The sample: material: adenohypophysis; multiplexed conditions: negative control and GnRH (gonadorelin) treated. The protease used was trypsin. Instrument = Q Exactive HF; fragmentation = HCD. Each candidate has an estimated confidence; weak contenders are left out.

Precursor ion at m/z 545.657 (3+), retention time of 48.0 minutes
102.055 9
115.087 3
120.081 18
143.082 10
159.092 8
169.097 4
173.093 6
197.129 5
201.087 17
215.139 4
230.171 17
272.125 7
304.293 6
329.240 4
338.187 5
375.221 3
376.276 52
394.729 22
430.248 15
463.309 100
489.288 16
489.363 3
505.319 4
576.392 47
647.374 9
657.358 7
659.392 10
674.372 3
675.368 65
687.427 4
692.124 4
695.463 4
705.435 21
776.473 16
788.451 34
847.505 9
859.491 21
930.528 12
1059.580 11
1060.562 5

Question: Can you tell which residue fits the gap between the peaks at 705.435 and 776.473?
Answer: With a residue mass of 71.037, alanine (A) matches the gap of 71.038.

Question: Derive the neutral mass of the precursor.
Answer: Evaluating 3 × (m/z − 1.00728) gives 1633.949 Da.

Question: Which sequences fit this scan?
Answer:
#1 [TMT6plex]-TASWLAAELSK[TMT6plex] (very high, 99%)

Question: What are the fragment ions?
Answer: 102.055 immonium E, 115.087 int(AA-CO), 143.082 int(AA), 159.092 immonium W, 173.093 int(AE-CO), 201.087 int(AE), 230.171 tag ion, 272.125 int(AAE), 376.276 y1, 463.309 y2, 489.288 b3, 576.392 y3, 647.374 a4, 657.358 b4-H2O, 675.368 b4, 687.427 y4-H2O, 705.435 y4, 776.473 y5, 788.451 b5, 847.505 y6, 859.491 b6, 930.528 b7

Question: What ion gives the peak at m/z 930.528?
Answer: m/z 930.528 represents b7, namely the first 7 residues (TASWLAA), charge 1+.

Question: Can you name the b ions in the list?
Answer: b3, b4, b5, b6 and b7.

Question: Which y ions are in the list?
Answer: y1, y2, y3, y4, y5 and y6.